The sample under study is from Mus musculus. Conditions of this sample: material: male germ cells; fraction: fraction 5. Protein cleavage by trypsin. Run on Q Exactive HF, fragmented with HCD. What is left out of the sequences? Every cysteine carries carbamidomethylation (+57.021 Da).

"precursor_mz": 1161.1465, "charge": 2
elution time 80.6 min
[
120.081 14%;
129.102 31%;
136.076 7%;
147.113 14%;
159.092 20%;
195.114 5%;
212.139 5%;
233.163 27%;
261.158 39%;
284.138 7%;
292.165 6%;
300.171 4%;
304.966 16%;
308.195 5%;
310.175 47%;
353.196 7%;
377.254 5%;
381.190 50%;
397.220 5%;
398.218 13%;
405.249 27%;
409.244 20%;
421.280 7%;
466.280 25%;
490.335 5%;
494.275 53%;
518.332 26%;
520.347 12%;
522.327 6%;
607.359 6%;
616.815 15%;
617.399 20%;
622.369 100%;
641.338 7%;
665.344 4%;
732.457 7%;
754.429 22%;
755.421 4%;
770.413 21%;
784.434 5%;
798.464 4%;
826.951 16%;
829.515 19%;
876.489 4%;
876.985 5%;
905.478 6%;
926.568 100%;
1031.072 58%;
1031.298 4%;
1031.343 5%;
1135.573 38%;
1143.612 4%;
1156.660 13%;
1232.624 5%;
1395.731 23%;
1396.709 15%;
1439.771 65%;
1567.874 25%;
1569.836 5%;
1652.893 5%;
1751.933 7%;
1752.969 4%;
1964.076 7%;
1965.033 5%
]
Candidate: LFPPWIKPADTEPPPLLVYK
Assignment confidence: 0.99
Molecular formula: C116H173N23O27
Precursor mass error: -3.7 ppm
Source protein: Pre-mRNA-processing-splicing factor 8 (Prpf8, Q99PV0)
Location: 935-954
Protein's organism: Mus musculus
Measured neutral mass: 2320.278 Da
Order taken from the database: L1-F2, P4-W5, P8-D10, T11-E12, P15-L16
Identified fragments:
m/z 120.081: imm(F)
m/z 129.102: y1-18
m/z 136.076: imm(Y)
m/z 147.113: y1
m/z 159.092: imm(W)
m/z 195.114: int. PP
m/z 233.163: a2
m/z 261.158: b2
m/z 284.138: int. PW
m/z 292.165: y2-18
m/z 300.171: int. WI
m/z 308.195: int. PPL
m/z 310.175: y2
m/z 381.190: int. PPW
m/z 397.220: int. PWI
m/z 405.249: int. PPPL
m/z 409.244: y3
m/z 421.280: int. PPLL
m/z 494.275: int. PPWI
m/z 518.332: int. PPPLL
m/z 520.347: int. PPLLV
m/z 522.327: y4
m/z 617.399: int. PPPLLV
m/z 622.369: int. PPWIK
m/z 641.338: b5
m/z 732.457: y6
m/z 754.429: b6
m/z 784.434: y14^2+
m/z 829.515: y7
m/z 926.568: y8
m/z 1031.072: y18^2+
m/z 1156.660: y10
m/z 1395.731: b12
m/z 1439.771: y13
m/z 1567.874: y14
m/z 1964.076: y17